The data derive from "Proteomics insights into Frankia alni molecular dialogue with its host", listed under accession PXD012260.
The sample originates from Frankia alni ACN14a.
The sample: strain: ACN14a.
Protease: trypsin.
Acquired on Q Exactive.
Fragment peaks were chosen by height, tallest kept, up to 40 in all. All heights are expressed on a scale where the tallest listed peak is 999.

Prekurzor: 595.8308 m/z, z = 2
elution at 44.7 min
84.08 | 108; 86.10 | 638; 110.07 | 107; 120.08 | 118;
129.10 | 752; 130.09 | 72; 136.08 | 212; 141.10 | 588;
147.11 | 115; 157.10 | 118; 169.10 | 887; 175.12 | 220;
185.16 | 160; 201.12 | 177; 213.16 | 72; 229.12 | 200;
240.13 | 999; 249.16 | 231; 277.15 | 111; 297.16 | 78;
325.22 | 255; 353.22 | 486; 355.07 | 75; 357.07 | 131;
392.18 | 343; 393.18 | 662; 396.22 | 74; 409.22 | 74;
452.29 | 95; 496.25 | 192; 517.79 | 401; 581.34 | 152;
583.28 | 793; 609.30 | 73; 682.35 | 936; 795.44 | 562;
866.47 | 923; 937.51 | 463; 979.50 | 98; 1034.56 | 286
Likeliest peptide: GVPAALVSSSFR
Certainty: 0.99
Mods: none | Intensity explained: 75% | Bond coverage: 9 of 11 | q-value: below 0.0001 | Protein's organism: Frankia alni | Measured neutral mass: 1189.647 Da | Residues whose order the peaks leave open: G1-V2, S10-F11
Assignments:
84.08 | 108 <?>; 86.10 | 638 <immonium L/I>; 110.07 | 107 <?>; 120.08 | 118 <immonium F>;
129.10 | 752 <a2>; 130.09 | 72 <?>; 136.08 | 212 <?>; 141.10 | 588 <int(PA-28)>;
147.11 | 115 <?>; 157.10 | 118 <b2>; 169.10 | 887 <int(PA)>; 175.12 | 220 <y1>;
185.16 | 160 <int(LV-28)>; 201.12 | 177 <?>; 213.16 | 72 <int(LV)>; 229.12 | 200 <?>;
240.13 | 999 <int(PAA)>; 249.16 | 231 <?>; 277.15 | 111 <?>; 297.16 | 78 <?>;
325.22 | 255 <?>; 353.22 | 486 <int(PAAL)>; 355.07 | 75 <?>; 357.07 | 131 <?>;
392.18 | 343 <?>; 393.18 | 662 <?>; 396.22 | 74 <b5>; 409.22 | 74 <y3>;
452.29 | 95 <int(PAALV)>; 496.25 | 192 <y4>; 517.79 | 401 <y10^2+>; 581.34 | 152 <?>;
583.28 | 793 <y5>; 609.30 | 73 <?>; 682.35 | 936 <y6>; 795.44 | 562 <y7>;
866.47 | 923 <y8>; 937.51 | 463 <y9>; 979.50 | 98 <?>; 1034.56 | 286 <y10>